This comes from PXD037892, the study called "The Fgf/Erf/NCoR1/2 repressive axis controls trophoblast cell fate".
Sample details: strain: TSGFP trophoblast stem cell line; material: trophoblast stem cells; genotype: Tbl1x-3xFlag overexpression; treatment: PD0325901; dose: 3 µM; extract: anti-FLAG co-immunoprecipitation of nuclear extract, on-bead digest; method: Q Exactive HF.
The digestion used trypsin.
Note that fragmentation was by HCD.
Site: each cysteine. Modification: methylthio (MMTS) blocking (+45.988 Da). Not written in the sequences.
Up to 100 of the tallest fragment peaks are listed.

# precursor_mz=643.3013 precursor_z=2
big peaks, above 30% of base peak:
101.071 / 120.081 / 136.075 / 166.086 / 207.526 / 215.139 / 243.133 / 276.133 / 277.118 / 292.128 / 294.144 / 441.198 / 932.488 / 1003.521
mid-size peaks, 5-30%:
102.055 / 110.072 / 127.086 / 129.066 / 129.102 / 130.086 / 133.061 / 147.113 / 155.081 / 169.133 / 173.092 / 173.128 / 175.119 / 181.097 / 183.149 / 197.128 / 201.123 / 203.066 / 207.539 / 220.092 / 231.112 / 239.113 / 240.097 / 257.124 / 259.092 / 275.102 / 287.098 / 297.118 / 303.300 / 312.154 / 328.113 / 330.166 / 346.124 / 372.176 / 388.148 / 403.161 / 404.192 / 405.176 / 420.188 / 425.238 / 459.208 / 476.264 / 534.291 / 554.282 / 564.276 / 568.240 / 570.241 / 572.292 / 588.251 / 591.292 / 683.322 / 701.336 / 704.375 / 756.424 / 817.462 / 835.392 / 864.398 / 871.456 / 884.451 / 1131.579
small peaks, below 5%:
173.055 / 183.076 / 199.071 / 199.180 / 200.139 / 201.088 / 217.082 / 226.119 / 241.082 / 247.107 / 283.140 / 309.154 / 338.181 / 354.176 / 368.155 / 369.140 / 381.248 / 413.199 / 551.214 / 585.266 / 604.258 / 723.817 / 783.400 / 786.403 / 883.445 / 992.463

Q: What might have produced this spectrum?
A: LEESLEYQQF (confidence 0.99)

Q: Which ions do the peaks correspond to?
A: 101.071 [immonium Q] | 102.055 [immonium E] | 120.081 [immonium F] | 136.075 [immonium Y] | 166.086 [y1] | 215.139 [a2] | 243.133 [b2] | 276.133 [y2-H2O] | 277.118 [y2-NH3] | 294.144 [y2] | 312.154 [int. ESL-H2O] | 328.113 [int. EES-H2O] | 330.166 [int. ESL] | 346.124 [int. EES] | 372.176 [b3] | 404.192 [y3-H2O] | 405.176 [y3-NH3] | 420.188 [int. YQQ] | 441.198 [b4-H2O] | 459.208 [b4] | 554.282 [b5-H2O] | 568.240 [y4-NH3] | 572.292 [b5] | 585.266 [y4] | 683.322 [b6-H2O] | 701.336 [b6] | 864.398 [b7] | 992.463 [b8]

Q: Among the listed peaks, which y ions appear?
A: y1, y2 and y4.